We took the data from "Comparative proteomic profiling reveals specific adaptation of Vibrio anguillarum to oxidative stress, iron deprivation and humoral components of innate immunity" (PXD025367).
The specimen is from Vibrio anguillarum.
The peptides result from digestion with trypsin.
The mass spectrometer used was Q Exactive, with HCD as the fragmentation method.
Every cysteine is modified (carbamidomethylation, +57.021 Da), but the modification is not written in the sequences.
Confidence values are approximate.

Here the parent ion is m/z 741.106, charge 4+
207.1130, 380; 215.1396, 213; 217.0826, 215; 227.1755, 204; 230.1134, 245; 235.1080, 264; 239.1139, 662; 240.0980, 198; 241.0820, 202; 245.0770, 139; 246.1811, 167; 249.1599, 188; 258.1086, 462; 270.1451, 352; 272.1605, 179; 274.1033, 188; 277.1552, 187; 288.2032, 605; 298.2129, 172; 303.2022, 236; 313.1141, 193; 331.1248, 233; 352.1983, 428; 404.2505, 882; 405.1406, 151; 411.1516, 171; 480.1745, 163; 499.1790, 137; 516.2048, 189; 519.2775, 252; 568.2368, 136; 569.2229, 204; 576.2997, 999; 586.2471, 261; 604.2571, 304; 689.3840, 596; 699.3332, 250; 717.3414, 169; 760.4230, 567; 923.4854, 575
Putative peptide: QESTSAITDNNADGYSLSAIYAIGDTGVK
Certainty: 0.90
Not ruled out: none close
Bond coverage: 11 of 28; Protein match: Porin OmpU (ompU, A0ABD4QS01); Taxon: Vibrio anguillarum; Precursor neutral mass: 2960.395 Da; Order taken from the database: Q1-E2, S3-A6, T8-I20, V28-K29
Identified fragments: YA-CO internal at 207.1130 | IT internal at 215.1396 | ES internal at 217.0826 | a2+ at 230.1134 | YA internal at 235.1080 | b2-H2O+ at 240.0980 | b2-NH3+ at 241.0820 | y2+ at 246.1811 | IY-CO internal at 249.1599 | b2+ at 258.1086 | SAI internal at 272.1605 | GDT internal at 274.1033 | IY internal at 277.1552 | y3+ at 303.2022 | TDN-H2O internal at 313.1141 | TDN internal at 331.1248 | y4+ at 404.2505 | y5+ at 519.2775 | y6+ at 576.2997 | b6-H2O+ at 586.2471 | b6+ at 604.2571 | y7+ at 689.3840 | b7-H2O+ at 699.3332 | b7+ at 717.3414 | y8+ at 760.4230 | y9+ at 923.4854